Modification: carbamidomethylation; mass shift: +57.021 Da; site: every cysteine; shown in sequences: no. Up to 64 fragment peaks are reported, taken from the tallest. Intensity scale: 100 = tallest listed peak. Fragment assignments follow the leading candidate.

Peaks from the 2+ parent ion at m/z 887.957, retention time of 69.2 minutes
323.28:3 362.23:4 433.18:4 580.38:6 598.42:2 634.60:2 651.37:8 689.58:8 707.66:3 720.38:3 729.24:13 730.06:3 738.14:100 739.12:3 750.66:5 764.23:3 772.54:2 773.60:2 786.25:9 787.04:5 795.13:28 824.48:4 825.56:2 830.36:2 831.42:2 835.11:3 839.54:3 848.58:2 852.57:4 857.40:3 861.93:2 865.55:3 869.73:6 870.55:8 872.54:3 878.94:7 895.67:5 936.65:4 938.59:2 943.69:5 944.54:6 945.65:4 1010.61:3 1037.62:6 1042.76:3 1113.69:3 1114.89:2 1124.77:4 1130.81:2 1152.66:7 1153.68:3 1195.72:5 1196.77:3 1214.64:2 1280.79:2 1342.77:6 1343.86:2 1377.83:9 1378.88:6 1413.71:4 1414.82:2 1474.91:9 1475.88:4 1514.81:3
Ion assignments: 362.23 = y3, 433.18 = y4, 580.38 = y5, 651.37 = y6, 936.65 = y8, 1037.62 = y9, 1152.66 = y10, 1280.79 = y11, 1377.83 = y12, 689.58 = y12++, 1474.91 = y13, 738.14 = y13++, 795.13 = y14++, 839.54 = b8, 1124.77 = b10, 1195.72 = b11, 1342.77 = b12, 1413.71 = b13, 1514.81 = b14, 729.24 = y13-H2O++, 786.25 = y14-H2O++, 720.38 = b7-H2O, 1153.68 = y10 isotope, 1196.77 = b11 isotope, 1343.86 = b12 isotope, 1378.88 = y12 isotope, 1414.82 = b13 isotope, 1475.88 = y13 isotope
Best candidate: SVNPPKDTWVAFATNK
Assignment confidence: 99%
Modified residues: none | Explained intensity: 69% | Backbone bonds with an ion: 12 of 15 | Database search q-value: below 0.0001 | From protein: UPF0637 protein NWMN_0972 (NWMN_0972, A6QFW2) | Residues: 64-79 | Taxon: Staphylococcus aureus | Observed mass: 1773.899 Da | Residues whose order the peaks leave open: S1-V2, W9-V10, N15-K16

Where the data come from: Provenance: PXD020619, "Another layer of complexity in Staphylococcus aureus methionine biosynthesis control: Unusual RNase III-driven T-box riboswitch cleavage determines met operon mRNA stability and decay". Sample from Staphylococcus aureus subsp. aureus str. Newman. Recorded for this sample: strain: Newman; material: cells; medium: chemically defined medium without methionine; treatment: methionine addition after methionine deprivation; dose: 10 mM methionine; time: 240 min after methionine addition; method: Orbitrap Elite, label-free. Proteins were subjected to digestion with trypsin. Fragmentation mode: CID. Fragment m/z values are accurate only to about 0.5.